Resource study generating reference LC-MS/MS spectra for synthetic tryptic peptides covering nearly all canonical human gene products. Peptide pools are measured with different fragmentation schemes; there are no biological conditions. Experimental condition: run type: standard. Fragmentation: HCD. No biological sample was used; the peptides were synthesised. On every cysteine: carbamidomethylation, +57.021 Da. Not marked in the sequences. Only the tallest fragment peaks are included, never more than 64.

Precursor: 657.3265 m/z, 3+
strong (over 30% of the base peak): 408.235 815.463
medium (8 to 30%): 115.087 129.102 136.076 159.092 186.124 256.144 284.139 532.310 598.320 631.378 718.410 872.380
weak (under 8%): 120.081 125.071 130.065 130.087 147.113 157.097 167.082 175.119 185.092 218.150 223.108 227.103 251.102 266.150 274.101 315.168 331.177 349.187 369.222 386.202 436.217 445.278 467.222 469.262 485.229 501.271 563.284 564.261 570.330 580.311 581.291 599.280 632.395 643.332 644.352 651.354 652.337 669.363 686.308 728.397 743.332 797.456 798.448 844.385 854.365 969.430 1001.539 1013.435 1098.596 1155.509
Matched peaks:
ion	m/z
y1+ +K	147.113
y2+ +A	218.150
y4+ +NL	445.278
y5+ +S	532.310
y6+ +V	631.378
y7+ +S	718.410
y8+ +P	815.463
y8++	408.235
y9+ +W	1001.539
y9++	501.271
y10+ +P	1098.596
b2+ +GK	186.124
b3+ +Y	349.187
b4+ +S	436.217
b5+ +Y	599.280
b7+ +SG	743.332
b8+ +E	872.380
b9+ +P	969.430
b10+ +W	1155.509
y1-H2O+	129.102
y1-NH3+	130.087
y8-H2O+	797.456
b3-H2O+	331.177
b8-H2O+	854.365
a8+	844.385
internal PS-CO	157.097
internal PS-H2O	167.082
internal PS	185.092
internal YS-CO	223.108
internal EP	227.103
internal YS	251.102
internal PW-CO	256.144
internal SGE	274.101
internal PW	284.139
internal SNL	315.168
internal SNLA	386.202
internal PSVSNL	598.320
imm(Y)	136.076
imm(W)	159.092
Possible identities: {"GKYSYSGEPWPSVSNLAK": "99%"}
Calculated monoisotopic mass: 1968.9581 Da; Precursor error: -0.2 ppm; Intensity explained: 81%; Residues the ladder does not order: G1-K2, S6-G7, N15-L16